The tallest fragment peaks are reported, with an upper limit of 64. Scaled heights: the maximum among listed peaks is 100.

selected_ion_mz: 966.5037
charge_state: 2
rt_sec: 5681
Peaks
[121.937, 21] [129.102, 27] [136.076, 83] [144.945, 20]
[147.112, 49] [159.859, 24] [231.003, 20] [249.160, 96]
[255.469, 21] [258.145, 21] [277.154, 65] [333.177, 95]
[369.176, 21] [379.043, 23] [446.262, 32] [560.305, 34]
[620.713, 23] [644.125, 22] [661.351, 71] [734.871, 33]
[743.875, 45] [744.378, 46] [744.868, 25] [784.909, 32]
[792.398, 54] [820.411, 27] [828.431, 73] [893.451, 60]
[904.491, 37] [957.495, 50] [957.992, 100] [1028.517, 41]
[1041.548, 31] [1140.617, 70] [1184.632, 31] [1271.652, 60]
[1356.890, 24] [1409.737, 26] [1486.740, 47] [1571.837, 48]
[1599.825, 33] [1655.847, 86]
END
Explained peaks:
y1 147.112
y3 333.177
y4 446.262
y5 560.305
y6 661.351
y7 792.398
y9 1028.517
y10 1184.632
y14++ 784.909
y15 1655.847
y15++ 828.431
b2 277.154
b8 904.491
b9 1041.548
b10 1140.617
b11 1271.652
b13 1486.740
b13++ 743.875
b14 1599.825
b16++ 893.451
y1-H2O 129.102
y2-H2O 258.145
y12-NH3 1409.737
b13-H2O++ 734.871
b15-NH3++ 820.411
a2 249.160
a14 1571.837
prec-H2O++ 957.495
prec-NH3++ 957.992
immonium Y 136.076
b13++ isotope 744.378
Call: YISAAELRHVMTNLGEK
Confidence: near certain
PTMs: none; Calculated monoisotopic mass: 1930.9935 Da; Mass error: -0.3 ppm; Intensity explained: 87%; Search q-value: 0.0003; Measured neutral mass: 1930.993 Da; Peptide ends: one end was not made by the enzyme

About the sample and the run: Proteins were digested with trypsin. The instrument was Orbitrap Exploris 480, and the fragmentation method was HCD.